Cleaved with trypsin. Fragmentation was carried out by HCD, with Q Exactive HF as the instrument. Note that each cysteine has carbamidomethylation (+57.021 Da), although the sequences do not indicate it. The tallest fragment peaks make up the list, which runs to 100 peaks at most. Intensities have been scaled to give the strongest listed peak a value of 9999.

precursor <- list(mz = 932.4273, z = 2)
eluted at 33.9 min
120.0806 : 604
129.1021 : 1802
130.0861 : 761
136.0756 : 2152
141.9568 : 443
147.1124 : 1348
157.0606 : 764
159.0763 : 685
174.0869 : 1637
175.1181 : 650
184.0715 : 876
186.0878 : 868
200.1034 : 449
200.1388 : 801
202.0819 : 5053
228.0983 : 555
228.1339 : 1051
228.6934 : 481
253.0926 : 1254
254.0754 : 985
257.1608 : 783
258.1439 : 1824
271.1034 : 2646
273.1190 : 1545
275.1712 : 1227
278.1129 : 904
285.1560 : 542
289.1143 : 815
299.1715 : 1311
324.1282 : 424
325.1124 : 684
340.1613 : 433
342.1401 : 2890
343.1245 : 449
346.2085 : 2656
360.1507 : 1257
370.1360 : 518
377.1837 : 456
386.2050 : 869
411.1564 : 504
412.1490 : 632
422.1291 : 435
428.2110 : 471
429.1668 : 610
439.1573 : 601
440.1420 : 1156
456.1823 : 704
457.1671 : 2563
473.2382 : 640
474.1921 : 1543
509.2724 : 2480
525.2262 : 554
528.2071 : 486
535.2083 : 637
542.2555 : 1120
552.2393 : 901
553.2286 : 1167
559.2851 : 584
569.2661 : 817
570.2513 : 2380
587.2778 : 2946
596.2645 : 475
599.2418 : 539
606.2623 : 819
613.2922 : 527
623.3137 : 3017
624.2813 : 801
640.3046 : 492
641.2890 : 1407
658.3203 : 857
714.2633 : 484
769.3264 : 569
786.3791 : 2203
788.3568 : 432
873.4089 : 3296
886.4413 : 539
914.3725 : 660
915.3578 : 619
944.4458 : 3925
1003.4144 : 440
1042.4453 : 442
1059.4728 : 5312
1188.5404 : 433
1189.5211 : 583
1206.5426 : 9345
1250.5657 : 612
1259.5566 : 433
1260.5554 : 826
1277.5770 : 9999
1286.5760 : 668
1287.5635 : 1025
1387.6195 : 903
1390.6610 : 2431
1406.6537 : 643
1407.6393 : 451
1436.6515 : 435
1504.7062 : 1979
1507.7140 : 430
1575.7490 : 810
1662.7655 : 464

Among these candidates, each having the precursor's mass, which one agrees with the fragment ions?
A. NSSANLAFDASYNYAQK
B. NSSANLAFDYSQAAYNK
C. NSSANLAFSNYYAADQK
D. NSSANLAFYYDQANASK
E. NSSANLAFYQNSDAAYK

(A)

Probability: 0.99
Peaks accounted for: y11 = 1277.58, y10 = 1206.54, y9 = 1059.47, b2 = 202.08, y8 = 944.45, y7 = 873.41, y5 = 623.31, b6 = 587.28, b4-H2O = 342.14, y3 = 346.21, b3-H2O = 271.10, b5-NH3 = 457.17, y4 = 509.27, y12 = 1390.66, b6-NH3 = 570.25, y6 = 786.38, Imm-Y = 136.08, y13 = 1504.71, y2-NH3 = 258.14, y1-H2O = 129.10, a2 = 174.09, SAN internal = 273.12, b5 = 474.19, b7-NH3 = 641.29, y1 = 147.11, ANL internal = 299.17, b4 = 360.15, y2 = 275.17, NL internal = 228.13, YN internal = 278.11, b2-H2O = 184.07, SANL internal = 386.21, AN internal = 186.09, b7 = 658.32, y11-NH3 = 1260.56, b6-H2O = 569.27, b3 = 289.11, y14 = 1575.75, NL-CO internal = 200.14, y2-H2O = 257.16, y1-NH3 = 130.09, b5-H2O = 456.18, SA internal = 159.08, Imm-F = 120.08, a6 = 559.29, y10-NH3 = 1189.52, b7-H2O = 640.30, SYNY internal = 528.21, y15 = 1662.77, AQ internal = 200.10, b4-NH3 = 343.12, y9-NH3 = 1042.45, y11-H2O = 1259.56, y10-H2O = 1188.54, b8-NH3 = 788.36